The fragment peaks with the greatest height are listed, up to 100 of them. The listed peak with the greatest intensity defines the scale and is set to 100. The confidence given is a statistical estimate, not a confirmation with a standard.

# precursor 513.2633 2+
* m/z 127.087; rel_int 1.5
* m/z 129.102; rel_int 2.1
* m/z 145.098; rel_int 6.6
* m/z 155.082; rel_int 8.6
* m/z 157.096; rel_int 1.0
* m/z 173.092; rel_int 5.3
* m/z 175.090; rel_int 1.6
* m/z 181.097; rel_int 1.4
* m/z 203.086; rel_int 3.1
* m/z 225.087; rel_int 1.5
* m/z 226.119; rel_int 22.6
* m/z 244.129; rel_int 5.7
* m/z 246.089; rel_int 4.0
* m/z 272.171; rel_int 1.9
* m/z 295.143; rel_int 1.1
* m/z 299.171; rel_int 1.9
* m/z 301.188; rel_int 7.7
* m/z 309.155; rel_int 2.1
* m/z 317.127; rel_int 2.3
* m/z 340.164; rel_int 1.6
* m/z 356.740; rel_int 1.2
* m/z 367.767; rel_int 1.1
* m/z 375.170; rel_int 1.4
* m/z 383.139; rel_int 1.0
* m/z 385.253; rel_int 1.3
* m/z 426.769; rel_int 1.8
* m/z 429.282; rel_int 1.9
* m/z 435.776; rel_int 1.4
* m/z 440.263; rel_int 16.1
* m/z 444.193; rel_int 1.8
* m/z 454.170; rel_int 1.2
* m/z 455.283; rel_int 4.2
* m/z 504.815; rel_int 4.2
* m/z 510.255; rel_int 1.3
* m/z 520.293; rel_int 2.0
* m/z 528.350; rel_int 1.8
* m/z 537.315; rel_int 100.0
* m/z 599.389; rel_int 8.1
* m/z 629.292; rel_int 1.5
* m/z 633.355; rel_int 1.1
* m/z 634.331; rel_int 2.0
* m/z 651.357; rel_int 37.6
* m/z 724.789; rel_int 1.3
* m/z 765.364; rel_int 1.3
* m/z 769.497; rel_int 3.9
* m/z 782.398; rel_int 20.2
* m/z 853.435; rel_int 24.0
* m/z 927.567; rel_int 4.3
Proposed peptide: ATAMNPPAPR
How sure: almost certain, 99%
Mods: none | Calculated monoisotopic mass: 1024.5124 Da | Precursor mass error: -0.3 ppm | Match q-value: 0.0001 | Observed mass: 1024.512 Da
Identified fragments:
145.098  a2
155.082  b2-H2O
173.092  b2
175.090  AM-CO internal
203.086  AM internal
226.119  b3-H2O
244.129  b3
246.089  MN internal
272.171  y2
309.155  NPP internal
317.127  AMN internal
375.170  b4
440.263  y4
520.293  y5-NH3
537.315  y5
634.331  y6-NH3
651.357  y6
782.398  y7
853.435  y8

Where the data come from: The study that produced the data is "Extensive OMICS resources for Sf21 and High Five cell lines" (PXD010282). The study's record names Spodoptera frugiperda and Trichoplusia ni. The sample: strain: High Five; material: cells; extract: tryptic peptides, high pH reversed-phase prefractionated; method: MaxQuant Andromeda peak list, HCD FTMS. Protein digestion was performed with trypsin. These are deconvoluted peaks, so an ion of higher charge, the precursor included, can appear at its 1+ m/z.